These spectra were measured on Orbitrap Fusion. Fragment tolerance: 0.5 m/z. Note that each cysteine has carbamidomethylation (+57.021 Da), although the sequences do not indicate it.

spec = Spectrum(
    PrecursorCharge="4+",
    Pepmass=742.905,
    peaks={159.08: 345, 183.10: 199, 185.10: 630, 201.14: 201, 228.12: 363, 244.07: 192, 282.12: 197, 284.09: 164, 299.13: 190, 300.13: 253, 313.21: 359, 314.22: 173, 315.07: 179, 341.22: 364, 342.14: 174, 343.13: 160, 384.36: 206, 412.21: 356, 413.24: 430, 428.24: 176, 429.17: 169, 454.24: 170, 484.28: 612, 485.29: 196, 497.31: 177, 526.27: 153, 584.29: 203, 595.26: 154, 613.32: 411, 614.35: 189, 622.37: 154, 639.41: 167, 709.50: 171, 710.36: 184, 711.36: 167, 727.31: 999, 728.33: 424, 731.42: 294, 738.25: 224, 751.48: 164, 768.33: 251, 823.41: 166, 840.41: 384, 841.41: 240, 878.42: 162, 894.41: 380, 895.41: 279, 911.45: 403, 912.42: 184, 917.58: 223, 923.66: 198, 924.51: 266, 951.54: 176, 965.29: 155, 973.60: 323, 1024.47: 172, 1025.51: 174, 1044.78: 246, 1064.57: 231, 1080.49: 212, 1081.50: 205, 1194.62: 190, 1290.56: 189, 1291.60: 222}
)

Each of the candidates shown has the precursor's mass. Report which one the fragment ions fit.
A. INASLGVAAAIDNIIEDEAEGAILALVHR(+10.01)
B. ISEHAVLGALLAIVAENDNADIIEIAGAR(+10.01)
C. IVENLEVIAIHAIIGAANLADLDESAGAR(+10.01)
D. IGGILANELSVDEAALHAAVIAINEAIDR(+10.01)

Pick D, IGGILANELSVDEAALHAAVIAINEAIDR(+10.01).

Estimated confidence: secure, 99%
Fragment matches: y6 727.31, y1 185.10, y4 484.28, y3 413.24, y6 13C 728.33, y5 613.32, y8 911.45, y7 840.41, y17^2+ or y8-NH3 894.41, b4 341.22, b3 228.12, a4 313.21, y2 300.13, b8 768.33, y20^2+ 1044.78, y7 13C 841.41, b19^2+ 923.66, y2-H2O 282.12, y4 13C 485.29, y11 1194.62, y5 13C 614.35, y8 13C 912.42, a6 497.31, y18^2+ or b10-NH3 951.54, y9 1024.47, b5 454.24, b7 639.41, y7-NH3 823.41, y5-H2O 595.26, b7-NH3 622.37